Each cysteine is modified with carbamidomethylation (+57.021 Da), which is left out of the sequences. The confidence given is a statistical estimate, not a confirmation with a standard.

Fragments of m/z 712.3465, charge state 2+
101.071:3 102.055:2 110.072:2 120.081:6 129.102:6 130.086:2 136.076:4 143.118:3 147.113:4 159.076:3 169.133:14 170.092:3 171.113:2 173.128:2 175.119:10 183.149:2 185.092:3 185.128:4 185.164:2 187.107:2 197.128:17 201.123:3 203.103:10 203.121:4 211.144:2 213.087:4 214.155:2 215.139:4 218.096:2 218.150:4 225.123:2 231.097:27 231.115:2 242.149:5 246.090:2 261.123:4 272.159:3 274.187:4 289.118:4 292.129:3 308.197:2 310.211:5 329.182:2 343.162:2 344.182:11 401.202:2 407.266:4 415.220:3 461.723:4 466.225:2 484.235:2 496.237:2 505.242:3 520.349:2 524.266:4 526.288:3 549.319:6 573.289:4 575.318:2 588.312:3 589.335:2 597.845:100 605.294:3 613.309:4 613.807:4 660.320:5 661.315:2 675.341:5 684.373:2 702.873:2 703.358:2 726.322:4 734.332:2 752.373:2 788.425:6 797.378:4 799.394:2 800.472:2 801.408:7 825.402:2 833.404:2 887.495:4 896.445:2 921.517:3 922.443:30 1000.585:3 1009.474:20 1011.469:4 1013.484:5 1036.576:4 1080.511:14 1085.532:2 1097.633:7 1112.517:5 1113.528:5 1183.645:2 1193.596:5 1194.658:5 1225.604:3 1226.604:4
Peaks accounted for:
922.44: y8
231.10: b2
1009.47: y9
1080.51: y10
344.18: b3
203.10: a2
175.12: y1
120.08: immonium F
1193.60: y11
726.32: y6
213.09: b2-H2O
461.72: y8++
524.27: y4
272.16: int(LAS)
505.24: y9++
415.22: b4
401.20: int(ELAS)
484.24: b5-H2O
496.24: y9-H2O++
102.06: immonium E
Interpretation: TELASPVSDFMAR
Certainty: high, 99%
Modified residues: none
Elemental formula: C61H98N16O21S
Calculated mass: 1422.6813 Da
Bonds covered: 7 of 12
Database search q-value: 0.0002
Order not shown by the fragments: T1-E2, P6-V7, S8-D9, F10-A12
Probable co-eluting peptide: MVPPLVISANEVR (2+), giving b2 231.12, y2 274.19, y5 588.31, y6 675.34, y7 788.43, y8 887.50, y10 1097.63

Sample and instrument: Experimental condition: organism: Synechococcus; treatment: uninfected. Proteolysis: trypsin. Acquisition: HCD on Q Exactive.